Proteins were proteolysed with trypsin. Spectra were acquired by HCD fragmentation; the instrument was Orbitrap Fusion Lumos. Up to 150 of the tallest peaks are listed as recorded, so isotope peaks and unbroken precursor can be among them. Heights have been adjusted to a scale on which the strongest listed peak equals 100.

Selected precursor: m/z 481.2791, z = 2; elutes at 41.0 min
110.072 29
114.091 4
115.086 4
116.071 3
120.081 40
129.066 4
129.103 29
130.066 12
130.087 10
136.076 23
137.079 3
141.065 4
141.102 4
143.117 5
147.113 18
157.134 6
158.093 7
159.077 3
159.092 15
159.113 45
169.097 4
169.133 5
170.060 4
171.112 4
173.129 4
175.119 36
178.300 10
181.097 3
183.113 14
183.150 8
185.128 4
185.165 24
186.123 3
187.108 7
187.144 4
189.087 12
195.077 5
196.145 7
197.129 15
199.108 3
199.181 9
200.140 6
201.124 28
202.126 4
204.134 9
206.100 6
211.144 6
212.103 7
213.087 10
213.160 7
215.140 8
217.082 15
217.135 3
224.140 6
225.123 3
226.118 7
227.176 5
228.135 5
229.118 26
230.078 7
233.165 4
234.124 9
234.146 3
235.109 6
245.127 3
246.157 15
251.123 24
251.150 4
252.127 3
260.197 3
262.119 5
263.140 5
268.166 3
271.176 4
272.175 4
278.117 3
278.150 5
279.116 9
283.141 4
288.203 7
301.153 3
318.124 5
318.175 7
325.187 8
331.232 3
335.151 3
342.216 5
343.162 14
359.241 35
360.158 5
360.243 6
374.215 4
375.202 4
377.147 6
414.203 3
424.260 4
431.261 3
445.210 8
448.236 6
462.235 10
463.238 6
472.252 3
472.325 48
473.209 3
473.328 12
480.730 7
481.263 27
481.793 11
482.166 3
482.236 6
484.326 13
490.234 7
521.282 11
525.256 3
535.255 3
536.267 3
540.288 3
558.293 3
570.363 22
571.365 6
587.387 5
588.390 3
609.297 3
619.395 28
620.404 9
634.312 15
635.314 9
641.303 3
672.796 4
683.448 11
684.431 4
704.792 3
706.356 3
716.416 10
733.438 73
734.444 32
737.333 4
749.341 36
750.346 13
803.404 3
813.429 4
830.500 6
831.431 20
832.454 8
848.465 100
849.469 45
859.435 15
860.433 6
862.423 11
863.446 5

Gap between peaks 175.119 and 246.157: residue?
The interval measures 71.038 and matches alanine (A), residue mass 71.037.

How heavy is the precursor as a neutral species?
960.544 Da, the result of (m/z minus 1.00728) times 2.

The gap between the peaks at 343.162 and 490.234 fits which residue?
The observed gap, 147.072, agrees with the residue mass of phenylalanine (F), 147.068.

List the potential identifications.
1. IDNFLLAR: 99%

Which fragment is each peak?
120.081  imm F
158.093  y1-NH3
175.119  y1
201.124  a2
202.126  a2 iso1
229.118  b2
246.157  y2
342.216  y3-NH3
343.162  b3
359.241  y3
360.243  y3 iso1
375.202  internal NFL
377.147  internal DNF
462.235  a4
463.238  a4 iso1
472.325  y4
473.209  b4-NH3
473.328  y4 iso1
490.234  b4
619.395  y5
620.404  y5 iso1
716.416  y6-NH3
733.438  y6
734.444  y6 iso1
831.431  y7-NH3
848.465  y7
849.469  y7 iso1